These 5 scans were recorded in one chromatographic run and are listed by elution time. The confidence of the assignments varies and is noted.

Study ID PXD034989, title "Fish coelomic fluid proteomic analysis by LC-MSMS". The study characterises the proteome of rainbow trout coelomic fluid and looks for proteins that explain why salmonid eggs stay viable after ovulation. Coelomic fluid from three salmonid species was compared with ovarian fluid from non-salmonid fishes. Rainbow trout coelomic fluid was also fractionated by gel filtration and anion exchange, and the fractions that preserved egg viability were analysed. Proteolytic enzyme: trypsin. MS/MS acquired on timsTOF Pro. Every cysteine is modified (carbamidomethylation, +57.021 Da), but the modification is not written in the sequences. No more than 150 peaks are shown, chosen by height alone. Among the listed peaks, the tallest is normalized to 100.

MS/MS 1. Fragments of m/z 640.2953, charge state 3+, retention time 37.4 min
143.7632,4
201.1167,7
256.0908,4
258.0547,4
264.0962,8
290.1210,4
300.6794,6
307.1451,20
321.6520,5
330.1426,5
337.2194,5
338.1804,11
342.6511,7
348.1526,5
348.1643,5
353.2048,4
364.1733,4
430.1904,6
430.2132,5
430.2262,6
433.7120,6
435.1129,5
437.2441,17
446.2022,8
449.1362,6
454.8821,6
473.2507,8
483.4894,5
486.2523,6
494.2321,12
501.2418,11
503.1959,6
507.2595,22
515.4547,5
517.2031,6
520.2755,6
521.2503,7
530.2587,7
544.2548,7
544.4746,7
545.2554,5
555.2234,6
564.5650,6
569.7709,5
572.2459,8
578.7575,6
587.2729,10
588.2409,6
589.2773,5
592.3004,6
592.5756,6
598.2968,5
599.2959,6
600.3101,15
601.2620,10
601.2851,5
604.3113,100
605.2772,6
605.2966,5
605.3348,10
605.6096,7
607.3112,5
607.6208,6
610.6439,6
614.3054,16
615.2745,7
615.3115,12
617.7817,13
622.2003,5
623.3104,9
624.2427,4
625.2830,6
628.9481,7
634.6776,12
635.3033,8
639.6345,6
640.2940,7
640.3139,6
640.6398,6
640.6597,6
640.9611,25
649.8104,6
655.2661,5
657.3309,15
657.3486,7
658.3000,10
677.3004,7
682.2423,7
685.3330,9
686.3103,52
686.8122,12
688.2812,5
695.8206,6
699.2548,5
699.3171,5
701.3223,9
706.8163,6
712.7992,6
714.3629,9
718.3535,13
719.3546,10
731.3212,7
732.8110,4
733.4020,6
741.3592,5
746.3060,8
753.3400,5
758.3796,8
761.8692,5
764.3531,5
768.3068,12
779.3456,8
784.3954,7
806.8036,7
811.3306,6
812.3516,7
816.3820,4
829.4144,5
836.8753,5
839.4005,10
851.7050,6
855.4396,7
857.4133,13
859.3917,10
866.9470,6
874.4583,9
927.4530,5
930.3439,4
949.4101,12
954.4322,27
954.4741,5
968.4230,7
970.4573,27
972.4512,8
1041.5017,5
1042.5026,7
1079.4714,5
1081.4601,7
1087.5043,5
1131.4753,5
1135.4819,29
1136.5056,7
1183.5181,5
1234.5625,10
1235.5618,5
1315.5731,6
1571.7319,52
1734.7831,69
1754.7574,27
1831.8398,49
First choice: SPYTVHVGEACNPSLCK 0.99
Identified fragments:
307.1451: y2
507.2595: y4
604.3113: y5
718.3535: y6
949.4101: y8
1135.4819: y10
1234.5625: y11
617.7817: y11 2+
686.3103: y12 2+
1571.7319: y14
1734.7831: y15
1831.8398: y16
348.1526: b3
685.3330: b6
784.3954: b7
970.4573: b9
1041.5017: b10
521.2503: b10 2+
601.2620: b11 2+
1315.5731: b12
658.3000: b12 2+
706.8163: b13 2+
290.1210: y2-NH3
701.3223: y6-NH3
677.3004: y12-H2O 2+
859.3917: y15-NH3 2+
330.1426: b3-H2O
530.2587: b5-H2O
1183.5181: b11-H2O
1754.7574: b16-H2O
657.3309: a6
640.2940: parent 3+
338.1804: TVH internal
501.2418: YTVH internal
598.2968: PYTVH internal
686.8122: y12 2+ iso1
719.3546: y6 iso1
1235.5618: y11 iso1

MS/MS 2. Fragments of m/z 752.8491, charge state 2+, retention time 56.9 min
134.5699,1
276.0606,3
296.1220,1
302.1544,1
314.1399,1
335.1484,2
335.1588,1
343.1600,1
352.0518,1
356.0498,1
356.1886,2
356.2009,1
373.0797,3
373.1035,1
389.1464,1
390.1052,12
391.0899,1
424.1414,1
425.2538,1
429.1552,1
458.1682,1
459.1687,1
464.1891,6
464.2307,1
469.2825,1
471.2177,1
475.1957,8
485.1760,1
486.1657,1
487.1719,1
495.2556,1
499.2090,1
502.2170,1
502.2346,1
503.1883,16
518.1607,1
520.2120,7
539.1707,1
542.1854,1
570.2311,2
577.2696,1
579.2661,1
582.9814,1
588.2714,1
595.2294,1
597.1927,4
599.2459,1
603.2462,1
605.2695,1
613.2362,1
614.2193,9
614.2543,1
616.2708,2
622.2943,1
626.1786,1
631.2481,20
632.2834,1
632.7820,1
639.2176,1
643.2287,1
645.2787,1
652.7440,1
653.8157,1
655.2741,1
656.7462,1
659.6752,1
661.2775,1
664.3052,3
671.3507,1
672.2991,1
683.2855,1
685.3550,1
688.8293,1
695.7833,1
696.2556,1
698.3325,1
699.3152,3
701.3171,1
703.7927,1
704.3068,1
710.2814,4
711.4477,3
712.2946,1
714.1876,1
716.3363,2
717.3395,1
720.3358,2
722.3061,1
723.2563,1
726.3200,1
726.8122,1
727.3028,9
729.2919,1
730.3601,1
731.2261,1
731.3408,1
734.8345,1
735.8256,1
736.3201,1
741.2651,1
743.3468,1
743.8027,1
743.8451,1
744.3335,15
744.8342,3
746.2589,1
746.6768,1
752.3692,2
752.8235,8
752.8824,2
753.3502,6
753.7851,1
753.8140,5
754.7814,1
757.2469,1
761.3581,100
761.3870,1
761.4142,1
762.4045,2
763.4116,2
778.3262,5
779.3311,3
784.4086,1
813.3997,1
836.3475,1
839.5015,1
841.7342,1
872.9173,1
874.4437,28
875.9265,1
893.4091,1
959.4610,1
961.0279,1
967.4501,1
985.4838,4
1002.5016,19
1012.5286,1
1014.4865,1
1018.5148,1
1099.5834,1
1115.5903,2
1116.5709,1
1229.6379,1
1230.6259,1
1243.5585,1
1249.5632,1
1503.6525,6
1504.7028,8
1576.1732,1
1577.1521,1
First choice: CDNLQIPSLECR 0.99
Identified fragments:
335.1484: y2
464.1891: y3
577.2696: y4
664.3052: y5
761.3581: y6
874.4437: y7
1002.5016: y8
1115.5903: y9
1229.6379: y10
276.0606: b2
390.1052: b3
503.1883: b4
631.2481: b5
744.3335: b6
743.3468: y6-H2O
985.4838: y8-NH3
373.0797: b3-NH3
485.1760: b4-H2O
486.1657: b4-NH3
613.2362: b5-H2O
614.2193: b5-NH3
726.3200: b6-H2O
727.3028: b6-NH3
475.1957: a4
716.3363: a6
743.8451: parent-H2O 2+
343.1600: DNL internal
356.1886: NLQ internal
471.2177: DNLQ internal
717.3395: a6 iso1

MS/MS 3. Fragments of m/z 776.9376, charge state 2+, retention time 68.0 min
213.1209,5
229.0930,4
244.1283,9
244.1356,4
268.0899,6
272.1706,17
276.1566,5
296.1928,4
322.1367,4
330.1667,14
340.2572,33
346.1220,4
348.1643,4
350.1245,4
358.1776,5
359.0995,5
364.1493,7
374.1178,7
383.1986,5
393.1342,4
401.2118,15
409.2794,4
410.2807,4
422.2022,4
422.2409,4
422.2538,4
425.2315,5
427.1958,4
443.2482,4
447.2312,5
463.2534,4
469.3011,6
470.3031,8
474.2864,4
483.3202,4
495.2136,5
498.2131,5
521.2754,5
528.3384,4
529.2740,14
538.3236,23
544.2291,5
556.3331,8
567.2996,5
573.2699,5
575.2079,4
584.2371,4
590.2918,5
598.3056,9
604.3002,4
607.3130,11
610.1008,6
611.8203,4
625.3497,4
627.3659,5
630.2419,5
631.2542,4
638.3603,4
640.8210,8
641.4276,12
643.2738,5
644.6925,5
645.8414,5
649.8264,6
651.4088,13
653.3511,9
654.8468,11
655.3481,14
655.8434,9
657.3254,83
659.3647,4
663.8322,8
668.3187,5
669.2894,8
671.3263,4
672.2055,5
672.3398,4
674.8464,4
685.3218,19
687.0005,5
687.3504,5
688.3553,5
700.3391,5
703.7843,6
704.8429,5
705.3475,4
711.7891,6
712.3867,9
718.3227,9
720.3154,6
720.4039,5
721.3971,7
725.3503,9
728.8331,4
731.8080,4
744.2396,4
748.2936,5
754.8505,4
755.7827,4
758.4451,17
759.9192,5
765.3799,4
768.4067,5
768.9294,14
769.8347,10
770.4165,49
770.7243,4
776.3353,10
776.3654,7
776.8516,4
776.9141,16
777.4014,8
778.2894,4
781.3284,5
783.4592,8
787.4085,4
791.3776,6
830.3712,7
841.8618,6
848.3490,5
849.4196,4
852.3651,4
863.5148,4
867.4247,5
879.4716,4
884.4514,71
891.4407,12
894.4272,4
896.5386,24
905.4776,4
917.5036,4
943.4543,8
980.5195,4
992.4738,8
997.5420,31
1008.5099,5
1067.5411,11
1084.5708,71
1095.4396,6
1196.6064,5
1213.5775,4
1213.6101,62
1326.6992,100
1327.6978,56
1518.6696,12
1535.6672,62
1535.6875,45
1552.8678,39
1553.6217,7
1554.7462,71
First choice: ILLESLNLQQEPR 0.99
Identified fragments:
272.1706: y2
401.2118: y3
529.2740: y4
657.3254: y5
770.4165: y6
884.4514: y7
997.5420: y8
1084.5708: y9
1213.6101: y10
607.3130: y10 2+
1326.6992: y11
720.4039: y12 2+
340.2572: b3
469.3011: b4
556.3331: b5
783.4592: b7
896.5386: b8
383.1986: y3-H2O
867.4247: y7-NH3
980.5195: y8-NH3
1067.5411: y9-NH3
1196.6064: y10-NH3
598.3056: y10-H2O 2+
654.8468: y11-H2O 2+
655.3481: y11-NH3 2+
538.3236: b5-H2O
651.4088: b6-H2O
528.3384: a5
1552.8678: parent
330.1667: LES internal
443.2482: LLES internal
1327.6978: y11 iso1

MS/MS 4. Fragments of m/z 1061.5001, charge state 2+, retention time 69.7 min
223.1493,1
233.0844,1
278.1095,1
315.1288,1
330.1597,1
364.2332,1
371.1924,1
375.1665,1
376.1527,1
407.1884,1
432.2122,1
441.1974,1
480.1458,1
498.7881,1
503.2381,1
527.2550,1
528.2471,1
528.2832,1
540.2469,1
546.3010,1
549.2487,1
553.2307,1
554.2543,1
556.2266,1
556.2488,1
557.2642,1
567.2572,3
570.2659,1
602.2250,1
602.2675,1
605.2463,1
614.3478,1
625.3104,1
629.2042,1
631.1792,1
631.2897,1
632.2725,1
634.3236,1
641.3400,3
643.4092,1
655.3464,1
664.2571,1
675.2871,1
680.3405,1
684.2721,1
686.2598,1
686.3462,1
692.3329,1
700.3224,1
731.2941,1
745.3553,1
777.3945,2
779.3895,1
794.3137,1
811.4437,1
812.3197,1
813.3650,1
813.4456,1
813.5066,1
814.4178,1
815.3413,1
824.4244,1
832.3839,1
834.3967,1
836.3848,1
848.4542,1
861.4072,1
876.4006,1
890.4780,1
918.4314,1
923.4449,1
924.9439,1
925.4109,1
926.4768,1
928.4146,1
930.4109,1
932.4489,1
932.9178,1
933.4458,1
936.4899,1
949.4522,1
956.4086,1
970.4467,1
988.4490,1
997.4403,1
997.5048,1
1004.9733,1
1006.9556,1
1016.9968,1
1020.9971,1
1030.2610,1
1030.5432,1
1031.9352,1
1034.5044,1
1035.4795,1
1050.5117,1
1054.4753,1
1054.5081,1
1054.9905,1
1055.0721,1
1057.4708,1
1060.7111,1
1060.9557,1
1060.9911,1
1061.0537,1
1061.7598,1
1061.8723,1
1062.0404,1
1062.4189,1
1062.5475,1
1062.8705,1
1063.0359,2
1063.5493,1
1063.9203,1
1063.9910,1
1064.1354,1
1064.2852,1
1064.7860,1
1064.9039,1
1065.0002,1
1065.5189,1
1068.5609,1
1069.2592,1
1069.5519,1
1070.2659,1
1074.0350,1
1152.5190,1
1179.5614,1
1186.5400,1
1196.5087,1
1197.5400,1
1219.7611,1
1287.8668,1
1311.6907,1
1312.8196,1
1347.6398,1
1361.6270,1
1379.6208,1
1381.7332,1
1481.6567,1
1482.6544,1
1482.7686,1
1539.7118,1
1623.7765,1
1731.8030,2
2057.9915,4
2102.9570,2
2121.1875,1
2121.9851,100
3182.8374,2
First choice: NYLHIGIDAAELQMGDSM[+15.9949]K 0.30; NYLHIGIDAAELQM[+15.9949]GDSMK 0.30
Same sequence; the site is what is uncertain.
Identified fragments (best match):
553.2307: y5
684.2721: y6
812.3197: y7
925.4109: y8
1054.4753: y9
1196.5087: y11
1481.6567: y14
1731.8030: y16
278.1095: b2
528.2471: b4
641.3400: b5
811.4437: b7
926.4768: b8
997.5048: b9
1068.5609: b10
988.4490: b18 2+
432.2122: y4-CH4SO
794.3137: y7-H2O
554.2543: y10-H2O 2+
680.3405: b6-H2O
1179.5614: b11-H2O
2121.9851: parent
1482.6544: y14 iso1
Another precursor seems to contribute: TCIQEISNQCLPLPCYK/2 at m/z 1062.50, with b3 375.1665, y4 567.2572, b5 632.2725, b6 745.3553, y6 777.3945, b7 832.3839, y7 890.4780, y8 1050.5117

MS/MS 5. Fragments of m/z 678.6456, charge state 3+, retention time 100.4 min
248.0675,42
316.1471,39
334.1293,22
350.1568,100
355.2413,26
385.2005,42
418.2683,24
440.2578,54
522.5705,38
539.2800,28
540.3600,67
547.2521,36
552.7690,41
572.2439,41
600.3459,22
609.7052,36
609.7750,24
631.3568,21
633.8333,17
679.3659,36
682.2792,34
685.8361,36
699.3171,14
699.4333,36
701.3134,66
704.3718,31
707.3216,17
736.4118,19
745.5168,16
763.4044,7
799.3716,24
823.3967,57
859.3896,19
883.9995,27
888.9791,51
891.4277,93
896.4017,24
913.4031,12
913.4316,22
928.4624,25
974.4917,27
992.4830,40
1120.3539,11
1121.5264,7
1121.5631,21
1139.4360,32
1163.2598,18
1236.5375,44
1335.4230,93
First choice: VRVEFMETEDVCSFASK 0.99
Identified fragments:
539.2800: y5
699.3171: y6
350.1568: y6 2+
913.4031: y8
572.2439: y10 2+
355.2413: b3
631.3568: b5
891.4277: b7
992.4830: b8
1121.5264: b9
1236.5375: b10
682.2792: y6-NH3
974.4917: b8-H2O
609.7750: b10-H2O 2+